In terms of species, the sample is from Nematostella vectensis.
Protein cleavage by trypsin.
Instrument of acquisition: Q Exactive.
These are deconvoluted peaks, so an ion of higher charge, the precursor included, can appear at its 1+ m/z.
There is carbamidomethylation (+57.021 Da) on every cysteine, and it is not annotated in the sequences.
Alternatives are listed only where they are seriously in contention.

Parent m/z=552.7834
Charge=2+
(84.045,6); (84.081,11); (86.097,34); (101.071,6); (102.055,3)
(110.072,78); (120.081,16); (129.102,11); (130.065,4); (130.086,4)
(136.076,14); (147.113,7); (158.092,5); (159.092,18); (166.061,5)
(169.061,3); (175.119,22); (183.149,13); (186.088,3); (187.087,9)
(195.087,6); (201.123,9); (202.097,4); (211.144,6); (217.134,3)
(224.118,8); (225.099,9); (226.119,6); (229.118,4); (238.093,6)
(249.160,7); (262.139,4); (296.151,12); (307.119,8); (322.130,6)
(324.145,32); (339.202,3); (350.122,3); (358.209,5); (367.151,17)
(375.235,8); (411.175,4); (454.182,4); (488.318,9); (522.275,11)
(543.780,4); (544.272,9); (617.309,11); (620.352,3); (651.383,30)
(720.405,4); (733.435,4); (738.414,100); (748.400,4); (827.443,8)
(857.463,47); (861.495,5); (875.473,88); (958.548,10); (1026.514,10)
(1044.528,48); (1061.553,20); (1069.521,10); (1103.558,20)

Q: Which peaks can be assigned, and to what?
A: y6+ 738.414 | y7+ 875.473 | immonium H 110.072 | y7-H2O+ 857.463 | immonium L/I 86.097 | y5+ 651.383 | y1+ 175.119 | immonium W 159.092 | b2+ 367.151 | immonium Y 136.076 | int HS 225.099 | p-NH3++ 544.272 | int IS 201.123 | y4+ 488.318 | y3+ 375.235 | y3-NH3+ 358.209 | y1-NH3+ 158.092 | a1+ 202.097 | p-H2O++ 543.780 | y6-H2O+ 720.405 | b3+ 454.182

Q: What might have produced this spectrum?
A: [Carbamyl]-WHSYISLR
Match confidence: fairly high

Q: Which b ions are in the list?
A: b2 and b3.

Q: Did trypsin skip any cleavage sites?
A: None were missed.

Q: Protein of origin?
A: F5/8 type C domain-containing protein (NEMVEDRAFT_v1g129973, A7SSH2), residues 31 to 38.

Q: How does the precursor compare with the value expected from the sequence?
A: Taking 552.7829 as the calculated m/z, the error equals +0.9 ppm.